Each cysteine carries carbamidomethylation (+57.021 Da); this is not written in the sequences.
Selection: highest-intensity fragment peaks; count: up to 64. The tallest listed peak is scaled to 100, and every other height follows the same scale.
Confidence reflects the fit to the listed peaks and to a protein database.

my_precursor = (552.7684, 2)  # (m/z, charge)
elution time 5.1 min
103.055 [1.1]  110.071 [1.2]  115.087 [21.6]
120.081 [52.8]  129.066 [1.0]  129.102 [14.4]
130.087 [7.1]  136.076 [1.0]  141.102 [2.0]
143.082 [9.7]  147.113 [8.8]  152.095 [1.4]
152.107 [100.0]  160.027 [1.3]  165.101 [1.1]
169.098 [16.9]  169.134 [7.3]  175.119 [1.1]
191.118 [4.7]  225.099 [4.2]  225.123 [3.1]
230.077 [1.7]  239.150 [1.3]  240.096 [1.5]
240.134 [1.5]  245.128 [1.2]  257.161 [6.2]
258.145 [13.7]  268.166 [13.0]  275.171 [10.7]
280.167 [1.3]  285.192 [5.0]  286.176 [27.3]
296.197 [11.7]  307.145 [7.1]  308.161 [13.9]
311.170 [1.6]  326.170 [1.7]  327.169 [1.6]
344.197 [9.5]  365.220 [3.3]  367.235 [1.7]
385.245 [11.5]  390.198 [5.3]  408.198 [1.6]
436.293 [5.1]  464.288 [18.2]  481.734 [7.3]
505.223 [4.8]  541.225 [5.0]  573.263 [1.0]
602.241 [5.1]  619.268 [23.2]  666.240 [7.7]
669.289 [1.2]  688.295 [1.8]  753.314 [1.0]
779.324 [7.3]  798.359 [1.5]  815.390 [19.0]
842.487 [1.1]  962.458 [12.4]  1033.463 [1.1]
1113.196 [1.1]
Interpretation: AAFK[Crotonyl]NDDQK
Probability correct: 99%
Other contenders: -
Modifications: crotonylation on K4
Formula: C48H73N13O17
Bond coverage: 7 of 8
From protein: FKBP-type peptidyl-prolyl cis-trans isomerase FkpA (fkpA, P65765)
Taxon: Escherichia coli
Precursor neutral mass: 1103.522 Da
Order not fixed by the main ion series: none
Fragment annotation:
- a2, 115.09
- imm. F, 120.08
- y1-18, 129.10
- y1-17, 130.09
- b2, 143.08
- y1, 147.11
- y2-18, 257.16
- y2-17, 258.15
- y2, 275.17
- y3, 390.20
- y6^2+, 408.20
- y7^2+, 481.73
- y4, 505.22
- int(K[Crotonyl]NDD), 541.23
- int(FK[Crotonyl]ND), 573.26
- y5-17, 602.24
- y5, 619.27
- y6-17, 798.36
- y6, 815.39
- y7, 962.46

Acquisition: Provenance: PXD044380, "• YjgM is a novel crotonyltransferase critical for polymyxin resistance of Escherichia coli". The sample originates from Escherichia coli. Peptides were produced with trypsin as the protease. Spectra from Q Exactive, fragmentation method HCD.